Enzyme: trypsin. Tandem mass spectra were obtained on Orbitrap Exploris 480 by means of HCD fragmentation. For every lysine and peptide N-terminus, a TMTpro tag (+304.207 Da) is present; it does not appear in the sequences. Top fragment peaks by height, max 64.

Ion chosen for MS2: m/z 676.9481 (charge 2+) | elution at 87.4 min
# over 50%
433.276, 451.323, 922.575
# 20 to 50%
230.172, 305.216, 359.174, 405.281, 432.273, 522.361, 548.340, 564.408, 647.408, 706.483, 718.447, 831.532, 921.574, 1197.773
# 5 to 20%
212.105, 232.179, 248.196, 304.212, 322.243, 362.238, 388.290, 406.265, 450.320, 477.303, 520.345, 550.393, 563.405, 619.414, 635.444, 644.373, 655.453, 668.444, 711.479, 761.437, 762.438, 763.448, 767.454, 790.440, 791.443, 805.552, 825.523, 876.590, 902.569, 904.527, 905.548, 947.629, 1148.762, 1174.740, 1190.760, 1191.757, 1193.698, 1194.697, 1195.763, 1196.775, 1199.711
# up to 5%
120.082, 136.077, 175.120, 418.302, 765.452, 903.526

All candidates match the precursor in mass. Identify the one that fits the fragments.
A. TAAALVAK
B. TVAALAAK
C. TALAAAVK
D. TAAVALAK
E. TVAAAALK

D (TAAVALAK).

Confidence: 0.99
Marked peaks:
mz,ion
451.323,y1
522.361,y2
635.444,y3
706.483,y4
805.552,y5
876.590,y6
947.629,y7
406.265,b1
477.303,b2
548.340,b3
647.408,b4
718.447,b5
831.532,b6
902.569,b7
520.345,a3
619.414,a4
305.216,whole tag